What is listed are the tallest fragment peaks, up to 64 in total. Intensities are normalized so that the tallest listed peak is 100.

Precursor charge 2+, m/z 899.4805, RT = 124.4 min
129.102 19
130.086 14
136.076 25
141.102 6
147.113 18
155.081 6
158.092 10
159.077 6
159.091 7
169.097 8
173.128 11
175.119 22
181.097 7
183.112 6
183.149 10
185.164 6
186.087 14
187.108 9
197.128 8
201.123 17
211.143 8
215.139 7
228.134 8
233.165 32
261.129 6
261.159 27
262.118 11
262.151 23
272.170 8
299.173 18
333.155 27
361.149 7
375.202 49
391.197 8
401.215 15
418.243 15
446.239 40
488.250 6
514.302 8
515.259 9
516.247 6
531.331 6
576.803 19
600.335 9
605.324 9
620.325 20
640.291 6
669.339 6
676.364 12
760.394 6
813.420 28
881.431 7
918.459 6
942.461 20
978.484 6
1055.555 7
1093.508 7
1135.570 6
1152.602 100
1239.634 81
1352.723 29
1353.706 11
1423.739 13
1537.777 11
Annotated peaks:
mz,ion
175.119,y1
262.151,y2
391.197,y3
605.324,y5
676.364,y6
813.420,y7
942.461,y8
1055.555,y9
1152.602,y10
576.803,y10++
1239.634,y11
620.325,y11++
1352.723,y12
1423.739,y13
1537.777,y14
261.159,b2
375.202,b3
446.239,b4
158.092,y1-NH3
1135.570,y10-NH3
760.394,b14-NH3++
233.165,a2
418.243,a4
173.128,int LS-CO
183.112,int LS-H2O
183.149,int PI-CO
186.087,int NA
197.128,int TI-H2O
201.123,int LS
211.143,int PI
215.139,int TI
262.118,int FN
299.173,int NAL
333.155,int FNA
Best hit: IFNALSPIEHATIESR
Certainty: 99%
Competing matches: n/a
Modified residues: none
Chemical formula: C80H128N22O25
Theoretical neutral mass: 1796.9421 Da
Precursor error: +2.4 ppm
Share of listed intensity explained: 73%
Bond coverage: 13 of 15
Protein: AP-2 complex subunit alpha (apa-2, Q22601)
Position in protein: 840-855
Order not shown by the fragments: I1-F2, T12-I13

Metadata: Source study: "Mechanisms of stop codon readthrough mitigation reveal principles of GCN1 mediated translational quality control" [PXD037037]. The study's record names Caenorhabditis elegans and Homo sapiens. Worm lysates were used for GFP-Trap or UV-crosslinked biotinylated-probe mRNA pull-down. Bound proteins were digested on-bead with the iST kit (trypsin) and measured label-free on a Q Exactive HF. Cleaved with trypsin. Precursors were fragmented using HCD; instrument: Q Exactive HF.